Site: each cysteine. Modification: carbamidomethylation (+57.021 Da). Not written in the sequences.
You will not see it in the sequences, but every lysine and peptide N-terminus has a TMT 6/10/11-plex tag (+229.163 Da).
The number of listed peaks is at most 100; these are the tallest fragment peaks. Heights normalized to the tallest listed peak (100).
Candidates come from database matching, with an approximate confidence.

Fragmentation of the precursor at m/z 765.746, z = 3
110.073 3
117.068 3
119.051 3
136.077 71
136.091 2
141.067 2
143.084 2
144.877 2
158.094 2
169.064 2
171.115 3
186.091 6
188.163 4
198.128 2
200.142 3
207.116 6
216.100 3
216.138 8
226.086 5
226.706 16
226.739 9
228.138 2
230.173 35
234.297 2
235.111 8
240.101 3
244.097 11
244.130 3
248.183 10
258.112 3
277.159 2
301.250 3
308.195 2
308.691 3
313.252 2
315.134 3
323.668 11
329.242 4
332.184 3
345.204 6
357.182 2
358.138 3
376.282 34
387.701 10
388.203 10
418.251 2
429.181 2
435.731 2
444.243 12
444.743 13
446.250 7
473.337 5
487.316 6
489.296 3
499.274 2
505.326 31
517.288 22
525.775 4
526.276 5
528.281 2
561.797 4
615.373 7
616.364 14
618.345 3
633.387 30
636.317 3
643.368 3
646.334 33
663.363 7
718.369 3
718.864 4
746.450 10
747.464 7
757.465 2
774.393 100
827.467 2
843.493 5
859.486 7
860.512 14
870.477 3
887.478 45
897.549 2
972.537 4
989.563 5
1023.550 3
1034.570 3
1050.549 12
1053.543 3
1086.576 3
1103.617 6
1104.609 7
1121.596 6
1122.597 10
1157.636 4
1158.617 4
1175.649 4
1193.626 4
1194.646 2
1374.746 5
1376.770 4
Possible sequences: {"DTAEQIYAANENLQEK": "near certain, 99%"}
Mods: only the fixed ones
Molecular formula: C93[13C]8H161N23[15N]2O35
Theoretical neutral mass: 2294.1796 Da
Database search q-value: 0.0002
Precursor neutral mass: 2294.216 Da
Residues whose order the peaks leave open: N12-L13
Fragment annotation: 376.282 is y_1 | 505.326 is y_2 | 633.387 is y_3 | 860.512 is y_5 | 989.563 is y_6 | 1103.617 is y_7 | 345.204 is b_1 | 446.250 is b_2 | 517.288 is b_3 | 646.334 is b_4 | 774.393 is b_5 | 887.478 is b_6 | 1050.549 is b_7 | 1121.596 is b_8 | 487.316 is y_2-H2O | 615.373 is y_3-H2O | 616.364 is y_3-NH3 | 308.195 is y_3-H2O^2 | 843.493 is y_5-NH3 | 972.537 is y_6-NH3 | 1086.576 is y_7-NH3 | 1157.636 is y_8-NH3 | 499.274 is b_3-H2O | 418.251 is a_2 | 489.296 is a_3 | 618.345 is a_4 | 859.486 is a_6 | 143.084 is int AA | 158.094 is int AN-CO | 186.091 is int AN | 200.142 is int NL-CO | 207.116 is int YA-CO | 216.100 is int NE-CO | 226.086 is int NE-H2O | 228.138 is int NL | 235.111 is int YA | 240.101 is int EQ-H2O | 244.097 is int NE | 258.112 is int EQ | 277.159 is int IY | 315.134 is int ANE | 357.182 is int ENL | 358.138 is int NEN | 429.181 is int ANEN | 136.077 is imm(Y) | 230.173 is cleaved tag | 1104.609 is y_7 iso1

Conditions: The sample material stems from Arabidopsis thaliana. Experimental condition: material: whole seedlings. The digestion used trypsin. The spectra come from Q Exactive, and fragmentation was by HCD.